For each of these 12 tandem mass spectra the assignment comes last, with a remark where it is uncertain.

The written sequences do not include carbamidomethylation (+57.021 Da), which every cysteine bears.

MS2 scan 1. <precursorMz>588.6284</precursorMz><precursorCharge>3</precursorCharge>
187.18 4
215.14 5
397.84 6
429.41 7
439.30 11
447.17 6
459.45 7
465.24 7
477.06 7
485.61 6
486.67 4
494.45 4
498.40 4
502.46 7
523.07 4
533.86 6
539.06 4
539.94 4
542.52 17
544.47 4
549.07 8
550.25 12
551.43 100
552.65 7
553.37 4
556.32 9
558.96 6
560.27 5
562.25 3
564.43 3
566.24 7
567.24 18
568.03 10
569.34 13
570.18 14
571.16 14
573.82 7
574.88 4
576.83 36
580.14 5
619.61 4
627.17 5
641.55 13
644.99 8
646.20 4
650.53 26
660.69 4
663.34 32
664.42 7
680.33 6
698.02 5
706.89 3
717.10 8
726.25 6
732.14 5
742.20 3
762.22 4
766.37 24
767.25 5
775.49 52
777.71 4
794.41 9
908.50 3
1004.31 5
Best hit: TLSYPTPPLNLQS[Phospho]PR, 99%
Modified residues: phosphorylation on S13; Elemental formula: C76H123N20O26P; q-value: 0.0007
Interpreted peaks:
a2 187.18
b2 215.14
y3 439.30
b4 465.24
y9-H2O²⁺ or b10²⁺ 542.52
y4-NH3 550.25
y9²⁺ 551.43
parent-H3PO4³⁺ 556.32
b5 562.25
y4 567.24
y11-H2O²⁺ 641.55
y11²⁺ 650.53
b6 or b12²⁺ 663.34
y5 680.33
b13-H3PO4²⁺ 698.02
y13-H2O²⁺ 766.37
y13²⁺ 775.49
y6 794.41

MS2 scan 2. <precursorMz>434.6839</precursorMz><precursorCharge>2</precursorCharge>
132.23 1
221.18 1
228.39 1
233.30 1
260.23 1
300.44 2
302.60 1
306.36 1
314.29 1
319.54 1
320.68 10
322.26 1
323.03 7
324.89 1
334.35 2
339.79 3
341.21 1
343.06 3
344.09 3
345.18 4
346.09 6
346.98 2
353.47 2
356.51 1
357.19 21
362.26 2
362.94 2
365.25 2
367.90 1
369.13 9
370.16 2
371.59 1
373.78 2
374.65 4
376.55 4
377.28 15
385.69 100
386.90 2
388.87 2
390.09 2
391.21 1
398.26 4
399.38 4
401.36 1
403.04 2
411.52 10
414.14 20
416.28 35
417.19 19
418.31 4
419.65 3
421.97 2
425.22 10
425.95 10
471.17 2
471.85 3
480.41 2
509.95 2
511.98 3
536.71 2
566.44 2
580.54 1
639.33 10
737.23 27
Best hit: SAS[Phospho]WPQL, 70% / S[Phospho]ASWPQL, 20%
Protein match: Alkaline/neutral invertase CINV1 (CINV1, Q9LQF2); Location: 545-551
Interpreted peaks for the leading candidate:
y3 357.19
parent-H3PO4²⁺ 385.69
b4-H3PO4 414.14
parent-H2O²⁺ 425.95
b4 511.98
b6-H3PO4 639.33
b6 737.23

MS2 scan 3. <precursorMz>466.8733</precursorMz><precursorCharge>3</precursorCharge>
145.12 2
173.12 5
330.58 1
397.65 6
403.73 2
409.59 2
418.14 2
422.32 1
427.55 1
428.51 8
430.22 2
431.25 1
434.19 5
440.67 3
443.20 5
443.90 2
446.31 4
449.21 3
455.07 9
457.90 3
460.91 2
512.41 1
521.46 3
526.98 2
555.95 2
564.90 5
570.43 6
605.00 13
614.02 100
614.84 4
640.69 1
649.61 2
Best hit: TASSS[Phospho]PEHLSFR, 80% / TASS[Phospho]SPEHLSFR, 15%
Interpreted peaks for the leading candidate:
a2 145.12
b2 173.12
y7²⁺ 443.20
y9-H3PO4²⁺ 521.46
y8²⁺ 526.98
y10-H3PO4²⁺ 564.90
y9²⁺ 570.43
y10-H2O²⁺ 605.00
y10²⁺ 614.02

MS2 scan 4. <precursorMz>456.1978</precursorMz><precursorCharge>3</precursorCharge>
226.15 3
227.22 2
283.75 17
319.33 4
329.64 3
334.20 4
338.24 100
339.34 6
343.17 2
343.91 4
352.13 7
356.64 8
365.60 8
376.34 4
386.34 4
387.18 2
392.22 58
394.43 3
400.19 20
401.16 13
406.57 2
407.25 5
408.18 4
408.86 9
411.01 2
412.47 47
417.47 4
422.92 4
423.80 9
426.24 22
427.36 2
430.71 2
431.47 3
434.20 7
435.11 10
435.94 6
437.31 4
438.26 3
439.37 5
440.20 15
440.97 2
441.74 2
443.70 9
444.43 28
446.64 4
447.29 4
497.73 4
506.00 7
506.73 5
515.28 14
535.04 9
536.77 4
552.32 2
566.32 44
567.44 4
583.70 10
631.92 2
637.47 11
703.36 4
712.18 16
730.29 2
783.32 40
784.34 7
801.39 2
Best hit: ERS[Phospho]YNALDYR, 98%
Modified residues: phosphorylation on S3; Elemental formula: C55H84N17O22P; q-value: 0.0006
Interpreted peaks:
y4²⁺ 283.75
y2 338.24
b6-H3PO4²⁺ 352.13
b5-H2O²⁺ 356.64
b6-H2O²⁺ 392.22
b7-H3PO4²⁺ 408.86
parent-H3PO4³⁺ 423.80
b3-H2O or y3-H2O 435.11
b8²⁺ 515.28
y4 566.32
y4 isotope 567.44
y5 637.47
b6-H3PO4 703.36
b5 730.29
b6-H2O 783.32
b6-H2O isotope 784.34
b6 801.39

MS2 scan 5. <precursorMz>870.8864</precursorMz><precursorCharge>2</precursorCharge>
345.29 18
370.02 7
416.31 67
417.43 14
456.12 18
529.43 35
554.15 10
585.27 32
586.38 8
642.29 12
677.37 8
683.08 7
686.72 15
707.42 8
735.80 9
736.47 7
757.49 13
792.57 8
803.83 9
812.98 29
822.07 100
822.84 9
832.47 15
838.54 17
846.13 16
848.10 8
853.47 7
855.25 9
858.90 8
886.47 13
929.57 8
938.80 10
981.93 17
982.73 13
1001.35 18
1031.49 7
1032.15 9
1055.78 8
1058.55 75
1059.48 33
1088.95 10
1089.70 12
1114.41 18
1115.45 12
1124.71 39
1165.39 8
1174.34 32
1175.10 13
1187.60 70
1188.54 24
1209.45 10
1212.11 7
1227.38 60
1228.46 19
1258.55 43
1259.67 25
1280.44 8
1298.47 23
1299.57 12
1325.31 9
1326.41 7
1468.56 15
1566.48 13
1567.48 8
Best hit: S[Phospho]SDLAEGDEDLIAGIR, 50% / SS[Phospho]DLAEGDEDLIAGIR, 50%
Interpreted peaks for the leading candidate:
y3 345.29
b3 370.02
y4 416.31
y4 isotope 417.43
b5-H3PO4 456.12
y5 529.43
b5 554.15
b6-H3PO4 585.27
b6-H3PO4 isotope 586.38
b7-H3PO4 or y6 642.29
y13-H2O²⁺ 677.37
b6 683.08
y13²⁺ 686.72
y7 757.49
parent-H3PO4²⁺ 822.07
b8 855.25
y8 886.47
b10-H3PO4 or y9 1001.35
y10 1058.55
y10 isotope 1059.48
b11-H3PO4 1114.41
b11-H3PO4 isotope 1115.45
y11 1187.60
y11 isotope 1188.54
b12-H3PO4 1227.38
b12-H3PO4 isotope 1228.46
y12 1258.55
y12 isotope 1259.67
b13-H3PO4 1298.47
b13-H3PO4 isotope 1299.57
b12 1325.31
b12 isotope 1326.41
b15-H3PO4 1468.56
b15 1566.48
b15 isotope 1567.48

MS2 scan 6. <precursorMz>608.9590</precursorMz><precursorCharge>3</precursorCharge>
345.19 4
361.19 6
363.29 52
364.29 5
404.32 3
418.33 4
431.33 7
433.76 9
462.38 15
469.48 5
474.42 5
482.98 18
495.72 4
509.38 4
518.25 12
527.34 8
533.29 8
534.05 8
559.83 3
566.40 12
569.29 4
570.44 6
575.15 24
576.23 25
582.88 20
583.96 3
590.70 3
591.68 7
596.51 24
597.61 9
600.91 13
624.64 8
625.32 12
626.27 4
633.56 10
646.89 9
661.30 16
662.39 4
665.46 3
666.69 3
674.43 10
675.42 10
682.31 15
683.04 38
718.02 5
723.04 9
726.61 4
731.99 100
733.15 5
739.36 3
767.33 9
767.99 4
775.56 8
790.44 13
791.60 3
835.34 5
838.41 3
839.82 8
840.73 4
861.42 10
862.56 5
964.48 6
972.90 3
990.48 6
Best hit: S[Phospho]KSLEPLEAEQAVSEK, 55% / SKS[Phospho]LEPLEAEQAVSEK, 40%
Interpreted peaks for the leading candidate:
y3-H2O 345.19
y3 363.29
y3 isotope 364.29
y8²⁺ 431.33
b8-H3PO4²⁺ 433.76
y4 462.38
b9-H3PO4²⁺ 469.48
b8²⁺ 482.98
b9²⁺ 518.25
b5-H3PO4 527.34
y5 533.29
b10-H3PO4²⁺ 534.05
b10²⁺ 582.88
y11²⁺ 600.91
b5 625.32
b5 isotope 626.27
b12-H3PO4²⁺ 633.56
b11²⁺ 646.89
y6 661.30
y6 isotope 662.39
y12²⁺ 665.46
b12²⁺ 682.31
b13-H2O²⁺ 723.04
b14-H3PO4²⁺ 726.61
b13²⁺ 731.99
b14²⁺ 775.56
y7 790.44
y7 isotope 791.60
b7 835.34
b15²⁺ 839.82
y8 861.42
y8 isotope 862.56
b8 964.48
y9 990.48

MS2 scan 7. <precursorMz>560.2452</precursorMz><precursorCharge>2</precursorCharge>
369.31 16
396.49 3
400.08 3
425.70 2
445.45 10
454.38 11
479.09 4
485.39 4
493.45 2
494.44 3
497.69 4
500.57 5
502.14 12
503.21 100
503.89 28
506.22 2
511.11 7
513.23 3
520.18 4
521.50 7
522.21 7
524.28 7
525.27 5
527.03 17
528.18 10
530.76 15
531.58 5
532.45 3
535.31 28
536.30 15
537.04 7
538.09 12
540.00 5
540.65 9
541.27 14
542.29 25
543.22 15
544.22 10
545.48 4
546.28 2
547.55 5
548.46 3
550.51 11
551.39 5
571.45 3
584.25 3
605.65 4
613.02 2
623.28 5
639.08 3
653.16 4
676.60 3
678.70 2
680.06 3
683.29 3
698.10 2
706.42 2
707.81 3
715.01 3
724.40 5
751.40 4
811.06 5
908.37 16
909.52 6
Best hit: GGPPSTSS[Phospho]PPR, 98%
Modified residues: phosphorylation on S8; Elemental formula: C43H71N14O19P; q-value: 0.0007
Interpreted peaks:
y3 369.31
y9²⁺ 503.21
b7 584.25
y5 623.28
y6-H2O 706.42
y6 724.40
b8 751.40
y8 908.37
y8 isotope 909.52

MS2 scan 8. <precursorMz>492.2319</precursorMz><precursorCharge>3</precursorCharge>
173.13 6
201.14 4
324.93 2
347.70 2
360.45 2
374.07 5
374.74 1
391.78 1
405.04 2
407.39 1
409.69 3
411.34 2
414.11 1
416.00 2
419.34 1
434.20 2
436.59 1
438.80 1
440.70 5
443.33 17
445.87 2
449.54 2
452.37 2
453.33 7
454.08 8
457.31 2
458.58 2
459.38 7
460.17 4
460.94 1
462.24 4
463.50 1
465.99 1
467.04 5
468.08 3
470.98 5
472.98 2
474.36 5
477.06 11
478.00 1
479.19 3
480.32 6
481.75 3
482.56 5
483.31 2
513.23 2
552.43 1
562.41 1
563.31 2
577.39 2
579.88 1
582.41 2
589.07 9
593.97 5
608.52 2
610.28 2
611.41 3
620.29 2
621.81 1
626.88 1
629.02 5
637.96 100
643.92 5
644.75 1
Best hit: SLS[Phospho]DSEKAPYVAK, 65% / SLSDS[Phospho]EKAPYVAK, 20%
Interpreted peaks for the leading candidate:
a2 173.13
y8²⁺ 453.33
y4 480.32
y11-H3PO4²⁺ 589.07
y11²⁺ 637.96

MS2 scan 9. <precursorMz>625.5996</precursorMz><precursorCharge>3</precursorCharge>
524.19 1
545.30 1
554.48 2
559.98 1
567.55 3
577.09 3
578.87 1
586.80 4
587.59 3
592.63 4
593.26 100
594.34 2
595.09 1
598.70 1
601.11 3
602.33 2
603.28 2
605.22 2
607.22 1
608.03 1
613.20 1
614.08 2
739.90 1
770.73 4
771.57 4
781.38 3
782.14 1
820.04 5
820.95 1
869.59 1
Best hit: HVYFAWNEADGRDS[Phospho]K, 85%
Modified residues: phosphorylation on S14; Elemental formula: C80H112N23O28P; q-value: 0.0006
Interpreted peaks:
parent-H3PO4³⁺ 593.26
b13²⁺ 781.38
y13²⁺ 820.04

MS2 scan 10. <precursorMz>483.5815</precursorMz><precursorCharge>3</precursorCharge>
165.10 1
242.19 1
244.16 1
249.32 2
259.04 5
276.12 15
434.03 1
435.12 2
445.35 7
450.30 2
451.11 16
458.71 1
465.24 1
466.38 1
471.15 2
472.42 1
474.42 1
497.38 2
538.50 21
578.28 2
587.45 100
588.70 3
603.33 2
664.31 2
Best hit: FQPLEAVS[Phospho]PRPK, 90%
Modified residues: phosphorylation on S8; Elemental formula: C63H102N17O20P; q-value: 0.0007
Interpreted peaks:
b2-NH3 259.04
b2 276.12
parent-H3PO4³⁺ 451.11
y4 497.38
y10-H3PO4²⁺ 538.50
y10²⁺ 587.45

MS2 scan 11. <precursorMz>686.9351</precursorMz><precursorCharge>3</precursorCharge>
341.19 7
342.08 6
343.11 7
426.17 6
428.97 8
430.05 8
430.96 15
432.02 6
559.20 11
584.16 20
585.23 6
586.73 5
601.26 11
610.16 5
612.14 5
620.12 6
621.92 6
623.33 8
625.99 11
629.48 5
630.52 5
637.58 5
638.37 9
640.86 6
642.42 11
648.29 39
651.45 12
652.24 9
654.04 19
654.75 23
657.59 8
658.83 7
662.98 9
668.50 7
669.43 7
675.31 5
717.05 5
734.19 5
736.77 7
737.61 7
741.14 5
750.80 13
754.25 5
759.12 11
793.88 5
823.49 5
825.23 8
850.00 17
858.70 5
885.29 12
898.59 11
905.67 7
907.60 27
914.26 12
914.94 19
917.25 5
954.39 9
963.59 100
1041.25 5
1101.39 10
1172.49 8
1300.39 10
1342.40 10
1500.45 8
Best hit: LLEDIGDESEAQAES[Phospho]EED, 90%
Modified residues: phosphorylation on S15; Elemental formula: C79H124N19O43P; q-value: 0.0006
Interpreted peaks:
y4 559.20
b5 584.16
b5 isotope 585.23
b11²⁺ 586.73
b6-H2O 623.33
y6-H2O 741.14
b14²⁺ 750.80
y6 759.12
b15-H2O²⁺ 825.23
b16-H3PO4²⁺ 850.00
b8 885.29
b16²⁺ 898.59
b17-H3PO4²⁺ 914.26
b17-H2O²⁺ or b9-H2O 954.39
b17²⁺ 963.59
b10 1101.39
b11 1172.49
b12 1300.39
b14 1500.45

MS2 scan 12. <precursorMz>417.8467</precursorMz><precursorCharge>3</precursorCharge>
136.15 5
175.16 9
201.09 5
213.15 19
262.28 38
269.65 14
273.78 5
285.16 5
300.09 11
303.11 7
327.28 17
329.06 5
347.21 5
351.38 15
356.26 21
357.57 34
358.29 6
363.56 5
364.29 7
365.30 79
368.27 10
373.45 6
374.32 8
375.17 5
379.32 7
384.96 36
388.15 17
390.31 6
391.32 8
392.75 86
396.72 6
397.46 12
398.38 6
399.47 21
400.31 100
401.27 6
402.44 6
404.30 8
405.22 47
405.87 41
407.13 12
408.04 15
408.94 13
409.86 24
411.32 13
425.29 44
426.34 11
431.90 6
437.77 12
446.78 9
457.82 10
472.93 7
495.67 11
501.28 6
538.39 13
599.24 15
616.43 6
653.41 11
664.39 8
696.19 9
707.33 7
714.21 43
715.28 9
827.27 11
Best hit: SKSS[Phospho]EDIYSR, 45% / S[Phospho]KSSEDIYSR, 30% / SKS[Phospho]SEDIYSR, 25%
Interpreted peaks for the leading candidate:
imm(Y) 136.15
y1 175.16
y3²⁺ 213.15
y2 262.28
b3-H2O 285.16
b5²⁺ 300.09
b3 303.11
y5²⁺ 327.28
b6²⁺ 357.57
b7-H3PO4²⁺ 365.30
parent-H3PO4³⁺ 384.96
b7-H2O²⁺ 405.22
y3 425.29
y3 isotope 426.34
b8-H3PO4²⁺ 446.78
b8²⁺ 495.67
b5-H3PO4 501.28
y4 538.39
b5 599.24
b6-H3PO4 616.43
y5 653.41
b6 714.21
b6 isotope 715.28
b7 827.27

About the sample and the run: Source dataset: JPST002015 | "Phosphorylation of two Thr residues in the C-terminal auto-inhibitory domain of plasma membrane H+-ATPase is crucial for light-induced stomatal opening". Material from Arabidopsis thaliana was analysed. Enzyme: trypsin. Spectra from LTQ Orbitrap. The fragment scans are low resolution (about ±0.5 m/z).